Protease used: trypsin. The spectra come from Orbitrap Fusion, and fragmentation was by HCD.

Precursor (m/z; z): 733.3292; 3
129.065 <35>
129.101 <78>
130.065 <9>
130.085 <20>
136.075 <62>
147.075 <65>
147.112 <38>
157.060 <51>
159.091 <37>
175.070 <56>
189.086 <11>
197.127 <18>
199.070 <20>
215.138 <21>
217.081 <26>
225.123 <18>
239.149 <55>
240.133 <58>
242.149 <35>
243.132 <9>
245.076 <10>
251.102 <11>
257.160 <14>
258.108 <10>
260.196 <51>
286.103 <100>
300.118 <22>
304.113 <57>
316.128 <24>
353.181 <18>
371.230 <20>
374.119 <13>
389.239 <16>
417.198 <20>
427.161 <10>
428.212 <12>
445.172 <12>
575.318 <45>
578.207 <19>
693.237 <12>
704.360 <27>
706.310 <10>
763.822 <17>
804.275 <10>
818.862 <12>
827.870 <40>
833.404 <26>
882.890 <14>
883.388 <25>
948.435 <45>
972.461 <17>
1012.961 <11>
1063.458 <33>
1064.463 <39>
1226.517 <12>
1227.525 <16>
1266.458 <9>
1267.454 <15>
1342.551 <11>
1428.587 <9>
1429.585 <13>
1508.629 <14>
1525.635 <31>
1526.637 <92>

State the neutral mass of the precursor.
2196.966 Da. Working: subtract the proton mass 1.00728 from the m/z, then multiply by 3.

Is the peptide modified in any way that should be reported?
Negative.

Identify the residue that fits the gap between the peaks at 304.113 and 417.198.
The residue mass of leucine or isoleucine (L/I) is 113.084, which matches the gap of 113.085.

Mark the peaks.
y1 +K	147.112
y2 +I	260.196
y3 +E	389.239
y4 +W	575.318
y5 +E	704.360
y6 +E	833.404
y7 +D	948.435
y8 +D	1063.458
y9 +Y	1226.517
y11 +SD	1428.587
y12 +P	1525.635
b2 +SS	175.070
b3 +E	304.113
b4 +L	417.198
b9	972.461
y1-H2O	129.101
y1-NH3	130.085
y3-H2O	371.230
y13-NH3 2+	818.862
y14-NH3 2+	882.890
b2-H2O	157.060
b3-H2O	286.103
a2	147.075
int(SE-CO)	189.086
int(SE-H2O)	199.070
int(EL-CO)	215.138
int(SE)	217.081
int(EL-H2O)	225.123
int(LQ)	242.149
int(EL)	243.132
int(DE)	245.076
int(QK)	257.160
int(PSD)	300.118
int(EW)	316.128
int(DEE)	374.119
int(EEW-H2O)	427.161
int(KPSD)	428.212
int(EEW)	445.172
int(PSDYD)	578.207
int(PSDYDD)	693.237
imm. Y	136.075
imm. W	159.091
y14-NH3 2+ M+1	883.388
y8 M+1	1064.463
y9 M+1	1227.525
y11 M+1	1429.585

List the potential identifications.
SSELQKPSDYDDEEWEIK (99%)

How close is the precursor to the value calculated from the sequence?
The calculated value is m/z 733.3306, and the resulting error is -1.9 ppm.

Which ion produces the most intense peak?
At m/z 286.103 the ion is b3-H2O, which denotes the first 3 residues (SSE), charge 1+ after loss of water.

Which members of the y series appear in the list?
y1, y2, y3, y4, y5, y6, y7, y8, y9, y11 and y12.